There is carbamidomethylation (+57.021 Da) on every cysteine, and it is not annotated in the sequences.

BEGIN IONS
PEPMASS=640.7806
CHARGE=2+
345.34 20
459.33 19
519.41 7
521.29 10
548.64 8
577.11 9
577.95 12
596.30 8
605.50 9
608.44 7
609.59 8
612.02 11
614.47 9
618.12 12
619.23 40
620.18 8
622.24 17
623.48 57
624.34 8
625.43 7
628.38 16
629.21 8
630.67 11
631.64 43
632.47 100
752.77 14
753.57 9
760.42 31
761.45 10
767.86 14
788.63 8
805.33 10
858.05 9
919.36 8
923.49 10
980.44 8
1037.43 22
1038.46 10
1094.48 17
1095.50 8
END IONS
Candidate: WGGGYDGENPTK - 99%
Elemental formula: C56H77N15O20; Calculated monoisotopic mass: 1279.5469 Da; Error: -0.2 ppm; Share of listed intensity explained: 39%; Residues the ladder does not order: D6-E8, P10-K12
Annotation: 345.34 = y(3), 459.33 = y(4), 760.42 = y(7), 923.49 = y(8), 980.44 = y(9), 1037.43 = y(10), 519.41 = y(10)++, 1094.48 = y(11), 521.29 = b(5), 628.38 = y(6)-NH3, 919.36 = b(9)-NH3, 608.44 = a(6), 631.64 = parent-H2O++, 629.21 = y(6)-NH3 M+1, 761.45 = y(7) M+1, 1038.46 = y(10) M+1, 1095.50 = y(11) M+1

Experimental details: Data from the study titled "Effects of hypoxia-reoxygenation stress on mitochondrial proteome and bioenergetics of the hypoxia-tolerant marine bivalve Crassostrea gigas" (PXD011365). Sample source (organism): Magallana gigas. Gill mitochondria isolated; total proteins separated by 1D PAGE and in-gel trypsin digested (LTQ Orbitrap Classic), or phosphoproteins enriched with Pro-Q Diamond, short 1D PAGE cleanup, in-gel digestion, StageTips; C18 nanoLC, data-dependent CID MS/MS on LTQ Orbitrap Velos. Enzyme used for proteolysis: trypsin. Expect fragment mass errors of up to 0.5 m/z.